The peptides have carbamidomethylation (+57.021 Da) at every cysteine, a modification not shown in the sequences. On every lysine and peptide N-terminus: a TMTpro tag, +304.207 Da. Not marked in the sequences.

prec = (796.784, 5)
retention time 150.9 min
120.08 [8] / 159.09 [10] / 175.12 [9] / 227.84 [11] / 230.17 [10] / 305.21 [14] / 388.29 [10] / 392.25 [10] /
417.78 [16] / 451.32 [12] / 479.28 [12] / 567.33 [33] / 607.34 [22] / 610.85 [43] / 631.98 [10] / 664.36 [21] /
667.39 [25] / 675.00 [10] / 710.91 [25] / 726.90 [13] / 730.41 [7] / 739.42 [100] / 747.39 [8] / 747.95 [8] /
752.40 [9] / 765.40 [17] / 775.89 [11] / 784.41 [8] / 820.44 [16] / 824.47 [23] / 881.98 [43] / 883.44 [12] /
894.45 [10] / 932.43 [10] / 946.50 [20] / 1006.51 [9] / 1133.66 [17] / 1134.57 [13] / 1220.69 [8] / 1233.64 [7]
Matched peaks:
y1 +R 175.12
y4++ +LNK 417.78
y7 +PSD 1133.66
y7++ 567.33
y8 +S 1220.69
y8++ 610.85
y9++ +L 667.39
y10++ +S 710.91
y11++ +G 739.42
y13++ +GL 824.47
b1 +S 392.25
b2 +S 479.28
b3 +Q 607.34
b4 +G 664.36
b5 +T 765.40
b6 +E 894.45
b9++ +S[+79.9663]GK 775.89
y11-H2O++ 730.41
b5-H2O 747.39
b9-H3PO4++ 726.90
b10-H3PO4++ 784.41
b12-H3PO4++ 932.43
intact tag 305.21
Call: SSQGTES[+79.9663]GKDS[+79.9663]EQENGLGSLSPSDLNKR (prob. 95%)
Mods: phosphorylation on S7 and phosphorylation on S11
Cleavages seen: 15 of 27
From protein: Telomerase-binding protein EST1A (SMG6, Q86US8)
Position in protein: 864-891
Species: Homo sapiens

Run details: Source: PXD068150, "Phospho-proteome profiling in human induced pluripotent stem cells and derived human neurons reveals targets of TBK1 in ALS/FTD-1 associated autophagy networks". The sample is from Homo sapiens. Conditions of this sample: method: TMTpro 18-plex, Orbitrap HCD MS2. enzyme=trypsin. The peptide ions were fragmented by HCD.